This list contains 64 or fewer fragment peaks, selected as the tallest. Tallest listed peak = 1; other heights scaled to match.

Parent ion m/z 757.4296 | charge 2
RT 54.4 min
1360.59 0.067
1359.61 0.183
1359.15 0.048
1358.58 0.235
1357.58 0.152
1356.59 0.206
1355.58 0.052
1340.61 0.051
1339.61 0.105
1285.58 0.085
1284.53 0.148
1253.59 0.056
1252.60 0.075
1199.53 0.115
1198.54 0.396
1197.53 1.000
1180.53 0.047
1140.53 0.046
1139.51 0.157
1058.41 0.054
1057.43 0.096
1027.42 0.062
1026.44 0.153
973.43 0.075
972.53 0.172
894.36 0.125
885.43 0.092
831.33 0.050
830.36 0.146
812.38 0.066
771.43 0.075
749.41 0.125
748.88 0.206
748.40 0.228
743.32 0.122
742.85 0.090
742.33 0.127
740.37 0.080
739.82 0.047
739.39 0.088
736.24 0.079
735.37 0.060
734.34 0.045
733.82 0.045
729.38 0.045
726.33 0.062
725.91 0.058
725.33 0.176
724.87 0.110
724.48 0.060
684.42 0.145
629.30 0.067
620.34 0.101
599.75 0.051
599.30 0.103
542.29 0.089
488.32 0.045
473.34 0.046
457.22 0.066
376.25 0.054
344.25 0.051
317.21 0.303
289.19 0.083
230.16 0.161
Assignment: [+229.1629]-SPQSNSPVLLSR
Conf.: 99%
Mods: a TMT 6/10/11-plex tag on the N-terminus | Explained intensity: 55% | Bonds covered: 9 of 11 | Protein match: Abasic site processing protein HMCES (HMCES, Q96FZ2) | Stretches of unproven order: P2-Q3, P7-V8
Interpreted peaks:
488.32: y4
684.42: y6
771.43: y7
885.43: y8
972.53: y9
1197.53: y11
599.30: y11++
317.21: b1
542.29: b3
629.30: b4
743.32: b5
830.36: b6
1026.44: b8
1139.51: b9
1252.60: b10
1339.61: b11
1180.53: y11-NH3
725.33: b5-H2O
812.38: b6-H2O
289.19: a1
748.40: precursor-H2O++
831.33: b6 13C
973.43: y9 13C
1027.42: b8 13C
1140.53: b9 13C
1198.54: y11 13C
1253.59: b10 13C
1340.61: b11 13C

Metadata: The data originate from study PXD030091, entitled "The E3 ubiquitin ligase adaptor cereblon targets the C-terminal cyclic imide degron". The study's record names Homo sapiens and Bos taurus. Sample details: strain: HEK293T; material: cells. Proteins were digested with trypsin. Fragmentation was carried out by CID, with Orbitrap Fusion Lumos as the instrument. Fragment m/z values are accurate only to about 0.5.